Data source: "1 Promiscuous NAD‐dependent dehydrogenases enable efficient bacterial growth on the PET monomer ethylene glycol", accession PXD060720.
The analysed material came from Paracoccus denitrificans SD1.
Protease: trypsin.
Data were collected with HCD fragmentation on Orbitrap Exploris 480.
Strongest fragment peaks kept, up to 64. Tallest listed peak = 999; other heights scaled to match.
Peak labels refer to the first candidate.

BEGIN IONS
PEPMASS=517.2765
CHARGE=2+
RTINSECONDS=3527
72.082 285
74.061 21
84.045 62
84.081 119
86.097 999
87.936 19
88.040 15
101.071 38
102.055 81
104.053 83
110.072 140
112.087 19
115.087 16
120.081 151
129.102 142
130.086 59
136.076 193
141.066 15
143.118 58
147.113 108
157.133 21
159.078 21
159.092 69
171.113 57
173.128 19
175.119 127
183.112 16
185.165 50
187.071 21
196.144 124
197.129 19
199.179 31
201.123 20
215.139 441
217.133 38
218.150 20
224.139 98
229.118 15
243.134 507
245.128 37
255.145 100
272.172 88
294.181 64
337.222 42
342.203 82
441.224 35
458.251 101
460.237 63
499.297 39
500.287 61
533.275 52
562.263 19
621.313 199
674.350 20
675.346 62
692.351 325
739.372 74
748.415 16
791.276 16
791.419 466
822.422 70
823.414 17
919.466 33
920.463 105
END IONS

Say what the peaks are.
175.119 y1 +R, 272.172 y2 +P, 458.251 y3 +W, 621.313 y4 +Y, 692.351 y5 +A, 791.419 y6 +V, 920.463 y7 +E, 243.134 b2 +LE, 342.203 b3 +V, 255.145 y2-NH3, 441.224 y3-NH3, 215.139 a2, 143.118 int. VA-CO, 171.113 int. VA, 201.123 int. EV-CO, 229.118 int. EV, 72.082 imm V, 84.045 imm E-H2O, 86.097 imm L/I, 102.055 imm E, 112.087 imm R-NH3, 136.076 imm Y, 159.092 imm W

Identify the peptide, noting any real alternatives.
{"LEVAYWPR": "99%"}